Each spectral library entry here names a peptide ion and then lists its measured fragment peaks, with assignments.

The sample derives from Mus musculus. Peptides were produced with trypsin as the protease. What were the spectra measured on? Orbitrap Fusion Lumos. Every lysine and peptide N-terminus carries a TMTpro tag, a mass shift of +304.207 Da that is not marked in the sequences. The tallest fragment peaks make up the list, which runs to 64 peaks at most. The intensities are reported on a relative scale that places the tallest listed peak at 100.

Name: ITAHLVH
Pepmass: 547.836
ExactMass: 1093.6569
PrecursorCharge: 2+
peaks:
  110.07: 50  # imm(H)
  120.08: 1
  156.08: 59  # y1
  166.06: 1
  175.12: 3
  178.30: 1
  179.17: 1
  181.11: 1
  230.17: 10
  232.18: 2
  233.18: 4
  235.09: 2
  237.13: 5  # y2-H2O
  251.15: 1  # int. HL
  255.14: 21  # y2
  263.09: 1
  305.21: 12  # whole tag
  310.15: 1  # int. TAH
  319.21: 1
  321.21: 1
  323.22: 7
  332.21: 1
  335.20: 1
  342.23: 1
  363.72: 1
  368.23: 4  # y3
  388.26: 1
  388.29: 10
  390.30: 4  # a1
  404.28: 2
  405.31: 1
  406.26: 1
  418.30: 13  # b1
  420.24: 1
  423.23: 1  # int. TAHL
  449.30: 1
  451.32: 21
  461.30: 2
  470.30: 2  # b6^2
  475.32: 1
  501.34: 1  # b2-H2O
  505.29: 2  # y4
  519.35: 11  # b2
  522.30: 1
  530.36: 2
  536.37: 1
  538.35: 2
  550.39: 1
  562.39: 3  # a3
  572.37: 6  # b3-H2O
  589.38: 1
  590.38: 62  # b3
  647.44: 1
  677.37: 1  # y6
  680.39: 1
  699.44: 26  # a4
  727.44: 100  # b4
  785.47: 1
  812.53: 9  # a5
  840.52: 26  # b5
  911.59: 2  # a6
  934.53: 2
  937.54: 3
  939.59: 6  # b6
Assignment confidence: 0.99

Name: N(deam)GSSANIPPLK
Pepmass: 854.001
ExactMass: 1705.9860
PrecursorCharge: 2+
peaks:
  110.07: 5
  136.08: 2
  175.12: 5
  230.17: 14
  232.18: 3
  292.13: 2
  305.21: 8  # whole tag
  308.19: 2  # int. IPP
  319.19: 1
  388.29: 3
  402.22: 2
  406.26: 3
  420.24: 10  # b1
  434.26: 6
  451.32: 21  # y1
  454.30: 2
  477.26: 3  # b2
  529.35: 3
  536.30: 2  # a3
  560.28: 2
  564.29: 5  # b3
  564.40: 5  # y2
  569.33: 2
  586.37: 2
  597.37: 4
  601.38: 2
  636.33: 2
  651.33: 6  # b4
  661.46: 19  # y3
  687.38: 4
  694.37: 3  # a5
  716.39: 4
  722.36: 8  # b5
  740.49: 3  # y4-H2O
  758.51: 100  # y4
  781.93: 2
  808.41: 8  # a6
  813.41: 2
  818.39: 3  # b6-H2O
  822.41: 34
  836.41: 55  # b6
  845.49: 2
  871.59: 4  # y5
  905.50: 2
  921.50: 14  # a7
  931.49: 2  # b7-H2O
  949.49: 35  # b7
  1047.51: 4
  1125.52: 3
  1127.53: 2
  1148.55: 3
  1203.68: 2
  1210.57: 6
  1211.54: 2
  1414.67: 4
  1429.66: 2
  1465.65: 2
  1468.67: 2
  1470.68: 3
  1482.68: 12
  1511.67: 2
  1545.84: 1
  1546.85: 4
  1557.79: 3
Assignment confidence: 0.99

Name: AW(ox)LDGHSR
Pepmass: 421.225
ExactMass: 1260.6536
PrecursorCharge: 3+
peaks:
  110.07: 44  # imm(H)
  112.09: 5  # imm(R-NH3)
  120.07: 4
  120.08: 6
  136.08: 4
  146.06: 4
  150.10: 4
  157.08: 13
  167.09: 7  # int. GH-CO
  171.14: 4
  175.09: 53
  175.12: 35  # y1
  178.06: 4
  185.07: 6
  195.09: 16  # int. GH
  203.08: 5
  211.10: 4
  225.10: 4  # int. HS
  230.17: 17
  247.12: 4
  248.19: 4
  262.15: 22  # y2
  264.11: 5  # int. GHS-H2O
  270.16: 22
  282.12: 6  # int. GHS
  292.10: 5
  304.23: 4
  305.21: 63  # whole tag
  310.11: 10  # int. DGH
  322.24: 6
  323.22: 8
  330.70: 6
  348.26: 34  # a1
  361.84: 5
  376.25: 100  # b1
  382.18: 4  # y3-NH3
  388.29: 20
  390.30: 9
  399.21: 16  # y3
  404.28: 4
  418.30: 16
  433.27: 6
  435.32: 5
  438.22: 5  # y4-H2O
  439.20: 6  # y4-NH3
  445.27: 9
  451.32: 13
  456.23: 67  # y4
  461.30: 7
  490.33: 4
  508.34: 10
  518.33: 9
  550.33: 5  # a2
  553.25: 7  # y5-H2O
  560.32: 5  # b2-H2O
  571.26: 42  # y5
  578.32: 37  # b2
  660.40: 5
  684.34: 15  # y6
  694.48: 4
  832.48: 6
  850.60: 16
  868.40: 9  # y7-H2O
  1004.67: 5
Assignment confidence: 0.90

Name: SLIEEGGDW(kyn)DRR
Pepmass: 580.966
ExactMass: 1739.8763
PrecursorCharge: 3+
peaks:
  110.07: 3
  112.09: 5  # imm(R-NH3)
  138.07: 5
  175.12: 22  # y1
  230.17: 4
  305.21: 3  # whole tag
  313.21: 6  # y2-H2O
  331.22: 100  # y2
  392.25: 13  # b1
  429.22: 4  # y3-NH3
  446.25: 4  # y3
  451.32: 3
  460.34: 4
  477.33: 4  # a2
  487.32: 3  # b2-H2O
  505.33: 42  # b2
  590.42: 4  # a3
  618.31: 5  # y4-H2O
  618.41: 28  # b3
  618.78: 3  # y10^2
  619.29: 6  # y4-NH3
  636.32: 32  # y4
  672.44: 2
  709.29: 3
  719.46: 2  # a4
  734.32: 3  # y5-NH3
  747.45: 24  # b4
  790.37: 22
  804.87: 3
  808.37: 3  # y6
  838.33: 2
  847.38: 4  # y7-H2O
  848.36: 19  # y7-NH3
  848.50: 2  # a5
  865.39: 29  # y7
  876.50: 10  # b5
  934.40: 3
  959.39: 3
  963.68: 6
  976.42: 6  # y8-H2O
  977.40: 10  # y8-NH3
  994.43: 20  # y8
  994.64: 3
  1000.56: 3
  1006.66: 4
  1063.44: 5
  1088.44: 4
  1105.45: 2  # y9-H2O
  1105.57: 9  # b8
  1106.45: 11  # y9-NH3
  1123.47: 6  # y9
  1160.70: 23
  1160.78: 16
  1219.53: 5  # y10-NH3
  1332.61: 2  # y11-NH3
  1349.64: 4  # y11
  1410.66: 17  # b10
  1424.64: 2
  1436.67: 3
  1511.71: 4
  1562.72: 9
  1580.74: 45
  1609.72: 7
  1722.87: 5
Assignment confidence: 0.90